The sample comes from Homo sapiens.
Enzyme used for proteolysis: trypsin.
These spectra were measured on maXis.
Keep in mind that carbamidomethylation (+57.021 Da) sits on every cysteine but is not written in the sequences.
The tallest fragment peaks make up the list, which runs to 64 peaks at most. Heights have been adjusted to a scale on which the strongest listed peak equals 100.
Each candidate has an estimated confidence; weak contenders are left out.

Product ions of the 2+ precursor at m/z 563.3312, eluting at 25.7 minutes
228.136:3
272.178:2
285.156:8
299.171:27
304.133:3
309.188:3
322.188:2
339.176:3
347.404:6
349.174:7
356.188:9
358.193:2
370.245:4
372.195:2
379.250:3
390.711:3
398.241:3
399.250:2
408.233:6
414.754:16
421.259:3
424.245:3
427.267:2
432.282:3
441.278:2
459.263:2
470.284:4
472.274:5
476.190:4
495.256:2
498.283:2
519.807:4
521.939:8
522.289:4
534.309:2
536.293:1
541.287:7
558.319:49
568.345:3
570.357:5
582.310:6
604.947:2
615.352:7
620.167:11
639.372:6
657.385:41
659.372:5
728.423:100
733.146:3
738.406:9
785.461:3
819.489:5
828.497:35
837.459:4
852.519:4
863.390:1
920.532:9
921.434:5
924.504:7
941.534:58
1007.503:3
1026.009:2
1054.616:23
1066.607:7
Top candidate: AINVAVHVFR
P(correct): 99%
Mods: none | Calculated monoisotopic mass: 1124.6455 Da | Cleavages seen: 8 of 9 | From protein: Transthyretin (TTR, P02766) | Order not shown by the fragments: F9-R10
Marked peaks: 728.423 = y6, 941.534 = y8, 558.319 = y4, 657.385 = y5, 299.171 = b3, 1054.616 = y9, 285.156 = int NVA, 924.504 = y8-NH3, 541.287 = y4-NH3, 370.245 = a4, 398.241 = b4, 568.345 = b6, 421.259 = y3, 228.136 = int IN, 322.188 = y2